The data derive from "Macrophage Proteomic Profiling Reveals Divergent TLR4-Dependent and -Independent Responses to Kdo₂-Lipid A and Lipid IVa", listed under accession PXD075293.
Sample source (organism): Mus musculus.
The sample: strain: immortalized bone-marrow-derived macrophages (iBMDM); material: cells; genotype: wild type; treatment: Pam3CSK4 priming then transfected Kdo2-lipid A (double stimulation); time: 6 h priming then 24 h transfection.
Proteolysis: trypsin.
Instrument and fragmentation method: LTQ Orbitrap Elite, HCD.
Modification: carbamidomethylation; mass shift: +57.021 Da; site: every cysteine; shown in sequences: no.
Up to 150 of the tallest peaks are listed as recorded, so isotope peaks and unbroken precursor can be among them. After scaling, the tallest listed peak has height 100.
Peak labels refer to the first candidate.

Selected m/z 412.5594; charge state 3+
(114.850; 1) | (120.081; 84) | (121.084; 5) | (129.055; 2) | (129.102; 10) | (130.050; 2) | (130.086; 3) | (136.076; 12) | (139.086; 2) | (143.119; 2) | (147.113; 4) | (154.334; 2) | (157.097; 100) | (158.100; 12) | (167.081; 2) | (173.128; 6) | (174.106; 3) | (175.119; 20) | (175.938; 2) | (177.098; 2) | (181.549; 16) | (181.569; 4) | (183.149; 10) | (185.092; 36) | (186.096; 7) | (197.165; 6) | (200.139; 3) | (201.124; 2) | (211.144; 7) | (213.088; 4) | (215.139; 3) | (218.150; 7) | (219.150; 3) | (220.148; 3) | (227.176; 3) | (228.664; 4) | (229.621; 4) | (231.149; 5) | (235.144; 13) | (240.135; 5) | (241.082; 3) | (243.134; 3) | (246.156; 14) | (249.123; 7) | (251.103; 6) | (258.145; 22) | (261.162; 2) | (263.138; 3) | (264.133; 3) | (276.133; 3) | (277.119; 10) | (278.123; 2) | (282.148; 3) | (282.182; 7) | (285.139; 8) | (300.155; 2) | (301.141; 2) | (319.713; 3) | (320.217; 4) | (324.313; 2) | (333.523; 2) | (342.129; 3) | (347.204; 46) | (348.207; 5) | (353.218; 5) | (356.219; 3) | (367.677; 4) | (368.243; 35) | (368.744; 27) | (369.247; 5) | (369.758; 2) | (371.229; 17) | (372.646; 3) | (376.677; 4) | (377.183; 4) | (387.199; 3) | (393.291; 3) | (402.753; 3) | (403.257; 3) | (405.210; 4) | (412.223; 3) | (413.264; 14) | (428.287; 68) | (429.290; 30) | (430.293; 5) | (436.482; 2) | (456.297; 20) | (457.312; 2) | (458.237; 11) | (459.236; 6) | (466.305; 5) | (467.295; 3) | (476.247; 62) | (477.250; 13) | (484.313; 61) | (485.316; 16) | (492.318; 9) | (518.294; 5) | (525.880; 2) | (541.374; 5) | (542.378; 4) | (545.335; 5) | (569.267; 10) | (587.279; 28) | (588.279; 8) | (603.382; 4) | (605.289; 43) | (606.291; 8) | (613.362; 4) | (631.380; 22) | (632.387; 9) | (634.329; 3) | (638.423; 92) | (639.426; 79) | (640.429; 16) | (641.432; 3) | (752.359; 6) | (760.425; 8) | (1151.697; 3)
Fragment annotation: 175.119 is y1 +R, 246.156 is y2 +A, 347.204 is y3 +T, 174.106 is y3++, 476.247 is y4 +E, 605.289 is y5 +E, 752.359 is y6 +F, 258.145 is b2 +KE, 371.229 is b3 +L, 484.313 is b4 +I, 631.380 is b5 +F, 760.425 is b6 +E, 458.237 is y4-H2O, 229.621 is y4-H2O++, 587.279 is y5-H2O, 367.677 is y6-H2O++, 240.135 is b2-H2O, 353.218 is b3-H2O, 466.305 is b4-H2O, 603.382 is a5, 215.139 is EL-CO internal, 227.176 is LI internal, 243.134 is EL internal, 249.123 is FE-CO internal, 261.162 is IF internal, 277.119 is FE internal, 356.219 is ELI internal, 120.081 is imm F, 121.084 is imm F M+1, 278.123 is FE internal M+1, 348.207 is y3 M+1, 477.250 is y4 M+1, 485.316 is b4 M+1, 588.279 is y5-H2O M+1, 606.291 is y5 M+1, 632.387 is b5 M+1
Call: KELIFEETAR
Est. probability: 99%
Modifications: none | Formula: C55H90N14O18 | Mass error: +0.5 ppm | Protein: Mitogen-activated protein kinase 1 (Mapk1, P63085) | Organism: Mus musculus | Cleavage: one end was not made by the enzyme